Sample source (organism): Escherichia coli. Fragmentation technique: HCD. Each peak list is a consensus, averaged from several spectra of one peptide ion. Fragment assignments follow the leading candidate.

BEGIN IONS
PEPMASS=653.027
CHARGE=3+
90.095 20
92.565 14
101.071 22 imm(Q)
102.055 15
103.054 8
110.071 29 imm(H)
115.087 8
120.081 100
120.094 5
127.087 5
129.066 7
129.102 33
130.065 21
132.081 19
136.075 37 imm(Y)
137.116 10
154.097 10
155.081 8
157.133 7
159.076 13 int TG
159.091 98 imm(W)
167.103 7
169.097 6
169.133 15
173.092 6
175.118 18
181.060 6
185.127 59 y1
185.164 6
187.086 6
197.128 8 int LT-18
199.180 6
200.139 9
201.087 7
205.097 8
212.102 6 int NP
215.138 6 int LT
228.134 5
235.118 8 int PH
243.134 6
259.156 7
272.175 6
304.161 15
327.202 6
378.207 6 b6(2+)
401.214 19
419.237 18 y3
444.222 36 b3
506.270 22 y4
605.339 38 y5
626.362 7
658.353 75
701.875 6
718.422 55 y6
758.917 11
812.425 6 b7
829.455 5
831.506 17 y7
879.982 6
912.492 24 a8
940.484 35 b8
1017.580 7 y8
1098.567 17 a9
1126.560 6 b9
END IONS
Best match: R(+10)YNPLTGQWILVSPHR(+10)
Estimated probability: 0.99
Modified residues: a heavy SILAC label on R1 and a heavy SILAC label on R16; Calculated mass: 1956.0597 Da; Matched intensity: 50%; Cleavages seen: 10 of 15; Protein: Galactose-1-phosphate uridylyltransferase (galT, P09148); Residues: 13-28; Protein's organism: Escherichia coli; Residues the ladder does not order: R1-N3, P4-T6, P14-H15